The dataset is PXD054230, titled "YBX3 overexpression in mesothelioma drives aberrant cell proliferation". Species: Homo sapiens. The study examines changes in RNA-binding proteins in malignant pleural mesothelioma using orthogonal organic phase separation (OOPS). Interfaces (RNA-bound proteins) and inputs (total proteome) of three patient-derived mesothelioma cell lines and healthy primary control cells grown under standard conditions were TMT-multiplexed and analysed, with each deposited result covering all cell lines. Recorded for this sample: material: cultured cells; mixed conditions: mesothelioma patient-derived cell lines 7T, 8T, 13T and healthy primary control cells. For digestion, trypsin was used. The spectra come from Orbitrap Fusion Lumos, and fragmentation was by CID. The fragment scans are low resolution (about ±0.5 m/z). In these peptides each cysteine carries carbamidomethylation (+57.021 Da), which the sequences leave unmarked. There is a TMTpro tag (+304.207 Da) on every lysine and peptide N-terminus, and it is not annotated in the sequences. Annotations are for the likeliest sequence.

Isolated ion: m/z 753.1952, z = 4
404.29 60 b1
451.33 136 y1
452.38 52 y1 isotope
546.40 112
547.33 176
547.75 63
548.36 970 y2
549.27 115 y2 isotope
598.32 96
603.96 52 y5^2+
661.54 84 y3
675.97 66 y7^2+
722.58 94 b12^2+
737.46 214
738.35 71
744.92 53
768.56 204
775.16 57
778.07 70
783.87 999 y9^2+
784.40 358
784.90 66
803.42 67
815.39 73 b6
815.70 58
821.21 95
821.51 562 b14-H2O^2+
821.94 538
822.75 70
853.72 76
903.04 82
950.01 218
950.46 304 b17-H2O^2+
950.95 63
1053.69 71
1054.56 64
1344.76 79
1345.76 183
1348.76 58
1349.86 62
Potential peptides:
* VSVGAPDLSLEASEGSIKLPK (prob. 0.99)
Chemical formula: C116[13C]21H232N26[15N]6O41
Calculated monoisotopic mass: 3008.7579 Da
Mass error: -2.1 ppm
Protein match: Neuroblast differentiation-associated protein AHNAK (AHNAK, Q09666)
Location: 5385-5405